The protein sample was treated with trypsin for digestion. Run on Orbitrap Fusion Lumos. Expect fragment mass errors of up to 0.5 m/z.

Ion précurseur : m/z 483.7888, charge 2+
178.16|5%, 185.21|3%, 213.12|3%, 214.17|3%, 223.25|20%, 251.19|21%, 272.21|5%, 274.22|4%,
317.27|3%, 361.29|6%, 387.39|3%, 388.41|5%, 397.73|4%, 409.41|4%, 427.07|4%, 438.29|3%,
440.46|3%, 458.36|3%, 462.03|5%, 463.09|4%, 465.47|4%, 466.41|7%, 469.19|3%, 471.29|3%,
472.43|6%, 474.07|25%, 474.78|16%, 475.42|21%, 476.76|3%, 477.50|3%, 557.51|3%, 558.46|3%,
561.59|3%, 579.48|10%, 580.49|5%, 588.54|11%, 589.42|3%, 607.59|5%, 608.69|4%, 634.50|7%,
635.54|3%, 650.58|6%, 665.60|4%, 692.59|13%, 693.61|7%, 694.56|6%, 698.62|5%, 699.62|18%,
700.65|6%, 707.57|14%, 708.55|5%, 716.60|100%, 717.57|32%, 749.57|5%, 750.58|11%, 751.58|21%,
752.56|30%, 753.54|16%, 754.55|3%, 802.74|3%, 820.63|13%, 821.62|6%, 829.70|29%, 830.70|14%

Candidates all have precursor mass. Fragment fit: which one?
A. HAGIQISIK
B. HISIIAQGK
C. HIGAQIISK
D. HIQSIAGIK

Result: D, HIQSIAGIK.

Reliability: almost certain
Assignments:
223.25: a2
251.19: b2 or y5 2+
361.29: b3-H2O
388.41: y4
466.41: b4
474.78: precursor-H2O 2+
579.48: b5
588.54: y6
589.42: y6 13C
650.58: b6
698.62: y7-H2O
699.62: y7-NH3
700.65: y7-NH3 13C
707.57: b7
708.55: b7 13C
716.60: y7
717.57: y7 13C
820.63: b8
821.62: b8 13C
829.70: y8
830.70: y8 13C